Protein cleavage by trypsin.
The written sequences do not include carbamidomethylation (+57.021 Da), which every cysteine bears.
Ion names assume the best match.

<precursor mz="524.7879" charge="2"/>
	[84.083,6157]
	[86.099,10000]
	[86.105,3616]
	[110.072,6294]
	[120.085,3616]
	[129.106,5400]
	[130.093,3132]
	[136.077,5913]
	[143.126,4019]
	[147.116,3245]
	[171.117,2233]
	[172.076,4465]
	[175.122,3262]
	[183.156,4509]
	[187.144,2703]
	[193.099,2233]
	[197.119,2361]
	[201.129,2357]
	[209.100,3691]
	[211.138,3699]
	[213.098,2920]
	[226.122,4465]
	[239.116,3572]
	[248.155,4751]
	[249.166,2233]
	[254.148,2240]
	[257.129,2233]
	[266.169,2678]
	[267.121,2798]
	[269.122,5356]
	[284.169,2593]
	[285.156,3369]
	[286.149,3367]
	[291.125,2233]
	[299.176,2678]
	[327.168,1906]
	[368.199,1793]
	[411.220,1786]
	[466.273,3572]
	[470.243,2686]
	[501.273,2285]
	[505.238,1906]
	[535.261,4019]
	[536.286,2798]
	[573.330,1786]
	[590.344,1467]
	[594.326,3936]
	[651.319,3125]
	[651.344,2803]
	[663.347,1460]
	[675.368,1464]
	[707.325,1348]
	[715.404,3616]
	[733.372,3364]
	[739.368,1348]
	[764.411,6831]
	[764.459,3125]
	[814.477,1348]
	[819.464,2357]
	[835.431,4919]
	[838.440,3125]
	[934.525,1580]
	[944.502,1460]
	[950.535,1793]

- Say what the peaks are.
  {"imm K-NH3": 84.08, "imm L/I": 86.10, "imm Y": 136.08, "y1": 147.12, "b2": 172.08, "b3": 285.16, "internal GIQ": 299.18, "y4": 466.27, "y5": 594.33, "y7": 764.41, "y9": 934.53}

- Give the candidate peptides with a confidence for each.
  - NGIGIQVGYK (0.90)
- NGLGIQVGYK (0.10)
I/L variants: identical fragment masses.

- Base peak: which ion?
  The ion at m/z 86.099 is imm L/I, corresponding to the immonium ion of leucine or isoleucine.